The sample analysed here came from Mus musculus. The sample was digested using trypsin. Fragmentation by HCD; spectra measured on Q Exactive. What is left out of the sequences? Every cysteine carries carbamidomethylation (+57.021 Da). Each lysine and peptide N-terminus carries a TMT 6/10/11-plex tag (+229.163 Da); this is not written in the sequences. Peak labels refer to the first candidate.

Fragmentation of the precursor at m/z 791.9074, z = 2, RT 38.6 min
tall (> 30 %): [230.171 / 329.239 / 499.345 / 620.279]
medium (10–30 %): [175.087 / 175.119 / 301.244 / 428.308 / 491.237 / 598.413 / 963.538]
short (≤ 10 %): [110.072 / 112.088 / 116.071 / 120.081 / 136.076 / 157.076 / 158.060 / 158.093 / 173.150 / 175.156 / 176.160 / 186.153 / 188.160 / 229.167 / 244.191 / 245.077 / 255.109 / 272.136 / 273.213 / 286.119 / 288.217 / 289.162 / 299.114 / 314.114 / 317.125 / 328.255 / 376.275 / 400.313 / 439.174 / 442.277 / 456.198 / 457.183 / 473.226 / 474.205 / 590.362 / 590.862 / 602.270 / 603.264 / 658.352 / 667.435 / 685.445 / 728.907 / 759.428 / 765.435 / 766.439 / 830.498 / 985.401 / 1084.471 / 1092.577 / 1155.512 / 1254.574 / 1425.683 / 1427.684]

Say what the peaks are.
175.119	y1
289.162	y2
491.237	y3
620.279	y4
985.401	y7
1084.471	y8
1155.512	y9
1254.574	y10
329.239	b1
428.308	b2
499.345	b3
598.413	b4
685.445	b5
963.538	b7
1092.577	b8
158.093	y1-NH3
272.136	y2-NH3
473.226	y3-H2O
474.205	y3-NH3
602.270	y4-H2O
667.435	b5-H2O
830.498	b6-H2O
301.244	a1
400.313	a2
245.077	internal-DE
317.125	internal-W(+15.99)N
112.088	Imm-R-NH3
136.076	Imm-Y
230.171	whole tag

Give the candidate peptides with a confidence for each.
VVAVSYDEW(+15.99)NR (90%)

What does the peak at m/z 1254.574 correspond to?
m/z 1254.574, ion y10, the last 10 residues (VAVSYDEWNR), charge 1+.